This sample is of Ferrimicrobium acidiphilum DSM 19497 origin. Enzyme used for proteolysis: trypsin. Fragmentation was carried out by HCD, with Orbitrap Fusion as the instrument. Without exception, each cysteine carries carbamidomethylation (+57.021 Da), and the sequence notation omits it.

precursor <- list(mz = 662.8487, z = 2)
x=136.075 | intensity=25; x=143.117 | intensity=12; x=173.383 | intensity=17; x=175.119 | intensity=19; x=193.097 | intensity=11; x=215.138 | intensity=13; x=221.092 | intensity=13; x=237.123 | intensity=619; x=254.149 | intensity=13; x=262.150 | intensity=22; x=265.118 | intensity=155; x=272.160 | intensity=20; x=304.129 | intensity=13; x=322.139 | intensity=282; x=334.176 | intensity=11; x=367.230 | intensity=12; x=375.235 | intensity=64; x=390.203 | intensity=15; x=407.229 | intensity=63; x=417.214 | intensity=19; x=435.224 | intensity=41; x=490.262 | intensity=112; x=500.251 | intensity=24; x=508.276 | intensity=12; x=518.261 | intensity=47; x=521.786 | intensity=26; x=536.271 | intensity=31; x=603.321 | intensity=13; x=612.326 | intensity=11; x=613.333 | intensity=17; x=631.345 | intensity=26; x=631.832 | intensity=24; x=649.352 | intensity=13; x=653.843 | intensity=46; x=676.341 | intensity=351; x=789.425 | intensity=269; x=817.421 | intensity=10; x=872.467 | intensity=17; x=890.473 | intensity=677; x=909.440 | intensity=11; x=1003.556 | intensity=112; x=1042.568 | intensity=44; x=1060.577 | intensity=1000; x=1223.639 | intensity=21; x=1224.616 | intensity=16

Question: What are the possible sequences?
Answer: TYGLTLWDLSR (prob. 99%)

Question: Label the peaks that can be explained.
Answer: 136.075 [imm Y] | 175.119 [y1] | 193.097 [int(YG-CO)] | 215.138 [int(LT)] | 221.092 [int(YG)] | 237.123 [a2] | 254.149 [int(GLT-H2O)] | 262.150 [y2] | 265.118 [b2] | 272.160 [int(GLT)] | 304.129 [b3-H2O] | 322.139 [b3] | 334.176 [int(YGL)] | 375.235 [y3] | 407.229 [a4] | 417.214 [b4-H2O] | 435.224 [b4] | 490.262 [y4] | 508.276 [a5] | 518.261 [b5-H2O] | 521.786 [y9-H2O²⁺] | 536.271 [b5] | 603.321 [y10-H2O²⁺] | 612.326 [y10²⁺] | 631.345 [b6-H2O] | 649.352 [b6] | 653.843 [parent-H2O²⁺] | 676.341 [y5] | 789.425 [y6] | 817.421 [b7-H2O] | 872.467 [y7-H2O] | 890.473 [y7] | 1003.556 [y8] | 1042.568 [y9-H2O] | 1060.577 [y9] | 1223.639 [y10]